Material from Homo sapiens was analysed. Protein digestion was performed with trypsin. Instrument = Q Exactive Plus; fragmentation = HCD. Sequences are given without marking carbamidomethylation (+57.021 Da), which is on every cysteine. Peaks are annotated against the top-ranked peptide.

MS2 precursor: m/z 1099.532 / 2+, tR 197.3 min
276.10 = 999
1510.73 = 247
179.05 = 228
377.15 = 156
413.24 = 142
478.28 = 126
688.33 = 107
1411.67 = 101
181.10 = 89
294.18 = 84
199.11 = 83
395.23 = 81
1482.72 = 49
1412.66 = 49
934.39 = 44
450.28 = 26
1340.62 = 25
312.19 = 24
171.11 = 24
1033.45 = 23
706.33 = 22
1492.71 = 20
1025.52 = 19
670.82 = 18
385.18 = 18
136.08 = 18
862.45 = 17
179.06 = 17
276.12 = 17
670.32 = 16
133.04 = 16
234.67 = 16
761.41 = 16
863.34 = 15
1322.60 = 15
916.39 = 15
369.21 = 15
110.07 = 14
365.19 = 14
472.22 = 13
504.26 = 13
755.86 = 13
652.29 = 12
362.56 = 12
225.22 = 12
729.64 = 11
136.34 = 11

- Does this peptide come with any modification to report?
  No, nothing to report.

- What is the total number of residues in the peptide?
  Residue count: 20.

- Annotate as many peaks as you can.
  y(1) (179.05), y(2) (276.10), y(3) (377.15), y(6) (688.33), b(4) (365.19), b(5) (478.28), b(7) (761.41), b(8) (862.45), b(9) (1025.52), b(12) (1340.62), b(12)++ (670.82), b(13) (1411.67), b(13)++ (706.33), b(14) (1510.73), b(14)++ (755.86), y(4)-H2O (472.22), y(6)-H2O (670.32), b(12)-H2O (1322.60), b(14)-H2O (1492.71), a(5) (450.28), int(LG) (171.11), int(PT-H2O) (181.10), int(PT) (199.11), int(PTL-H2O) (294.18), int(PTL) (312.19), int(AVPT) (369.21), int(PWT) (385.18), int(PTLT) (413.24), Imm-H (110.07), Imm-C(cam) (133.04), Imm-Y (136.08)

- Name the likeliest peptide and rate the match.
  - HLGGIPWTYAEDAVPTLTPC (0.99)

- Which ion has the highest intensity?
  m/z 276.10 is assigned as y(2), that is, the last 2 residues (PC), charge 1+.

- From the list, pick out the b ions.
  b4, b5, b7, b8, b9, b12, b13 and b14.